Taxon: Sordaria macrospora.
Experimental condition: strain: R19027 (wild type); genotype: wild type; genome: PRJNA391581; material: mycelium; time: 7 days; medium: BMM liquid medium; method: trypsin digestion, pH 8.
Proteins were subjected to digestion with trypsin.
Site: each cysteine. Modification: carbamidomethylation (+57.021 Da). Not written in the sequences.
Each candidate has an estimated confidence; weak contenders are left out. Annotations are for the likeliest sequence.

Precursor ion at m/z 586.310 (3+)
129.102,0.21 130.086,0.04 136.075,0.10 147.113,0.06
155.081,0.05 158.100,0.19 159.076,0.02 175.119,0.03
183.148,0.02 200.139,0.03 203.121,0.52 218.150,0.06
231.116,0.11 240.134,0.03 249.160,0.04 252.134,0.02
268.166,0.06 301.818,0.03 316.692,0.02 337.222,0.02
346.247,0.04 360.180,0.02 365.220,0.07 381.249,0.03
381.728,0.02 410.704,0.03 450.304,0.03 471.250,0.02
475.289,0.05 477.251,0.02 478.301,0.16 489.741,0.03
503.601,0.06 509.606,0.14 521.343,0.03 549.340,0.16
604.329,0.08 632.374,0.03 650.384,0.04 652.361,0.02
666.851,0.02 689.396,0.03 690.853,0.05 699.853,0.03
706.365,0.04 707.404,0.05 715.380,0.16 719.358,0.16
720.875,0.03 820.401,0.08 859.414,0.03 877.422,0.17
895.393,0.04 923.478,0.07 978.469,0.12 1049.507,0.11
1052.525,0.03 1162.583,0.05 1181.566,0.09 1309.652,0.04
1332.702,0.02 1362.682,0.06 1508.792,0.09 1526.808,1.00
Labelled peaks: 129.10 = y1-H2O, 130.09 = y1-NH3, 147.11 = y1, 155.08 = internal PG, 159.08 = internal TG, 200.14 = y2-H2O, 203.12 = a2, 218.15 = y2, 231.12 = b2, 252.13 = internal PPG, 268.17 = internal PGL, 346.25 = y3, 360.18 = y6++, 365.22 = internal PPGL, 381.25 = internal PGLL, 410.70 = y7++, 475.29 = y4, 478.30 = internal PPGLL, 489.74 = y9++, 509.61 = y15+++, 549.34 = internal PPGLLA, 604.33 = y5, 666.85 = y13++, 706.37 = y14-H2O++, 715.38 = y14++, 719.36 = y6, 820.40 = y7, 859.41 = y8-H2O, 877.42 = y8, 978.47 = y9, 1049.51 = y10, 1162.58 = y11, 1332.70 = y13, 1508.79 = y15-H2O, 1526.81 = y15
Hits:
* MVPPGLLATGTDEEKAK 99%
Formula: C76H129N19O26S | Share of listed intensity explained: 76% | Bond coverage: 14 of 16 | From protein: Curved DNA-binding protein (SMACR_01860, A0A8S8ZYR5) | Residues: 163-179 | Protein's organism: Sordaria macrospora | Neutral mass: 1755.908 Da | Specificity: one end was not made by the enzyme